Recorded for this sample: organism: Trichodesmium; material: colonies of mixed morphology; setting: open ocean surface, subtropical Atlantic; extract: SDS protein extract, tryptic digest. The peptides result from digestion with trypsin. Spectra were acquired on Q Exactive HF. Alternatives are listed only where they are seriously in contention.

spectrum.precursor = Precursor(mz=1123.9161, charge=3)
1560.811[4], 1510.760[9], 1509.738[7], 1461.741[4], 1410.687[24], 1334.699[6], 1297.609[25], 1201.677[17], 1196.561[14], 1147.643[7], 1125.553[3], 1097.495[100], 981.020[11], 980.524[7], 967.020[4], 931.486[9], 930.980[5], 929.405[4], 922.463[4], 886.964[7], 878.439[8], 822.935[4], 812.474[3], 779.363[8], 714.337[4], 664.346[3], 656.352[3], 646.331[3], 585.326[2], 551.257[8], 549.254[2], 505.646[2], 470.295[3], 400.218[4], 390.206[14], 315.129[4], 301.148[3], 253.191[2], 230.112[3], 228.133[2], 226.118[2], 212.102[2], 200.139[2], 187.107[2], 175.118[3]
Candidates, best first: {"KLIDDASKYLGEQVTQAVITVPAYFNDSQR": "strong, 90%"}
Molecular formula: C150H237N39O49; Monoisotopic mass: 3368.7252 Da; Error: +0.4 ppm; Explained intensity: 77%; Order not fixed by the main ion series: K1-D4, S7-L10, G11-Q13, T15-A17, P22-A23, Y24-D27, S28-Q29
Assignments:
1097.495 → y9
1297.609 → y11
1410.687 → y12
1196.561 → y10
390.206 → y3
981.020 → b18²⁺ 13C
931.486 → b17²⁺ 13C
1509.738 → y13
980.524 → b18²⁺
886.964 → b16-NH3²⁺
1147.643 → b10
930.980 → b17²⁺
929.405 → y7
1560.811 → b14
1461.741 → b13
400.218 → internal-VTQA
922.463 → b17-NH3²⁺
315.129 → internal-GEQ
822.935 → b15-NH3²⁺
230.112 → internal-TQ
656.352 → b6
301.148 → internal-TQA
175.118 → y1
470.295 → b4
549.254 → y9²⁺
585.326 → b5
228.133 → internal-QV
212.102 → internal-TQ-H2O
200.139 → internal-QV-CO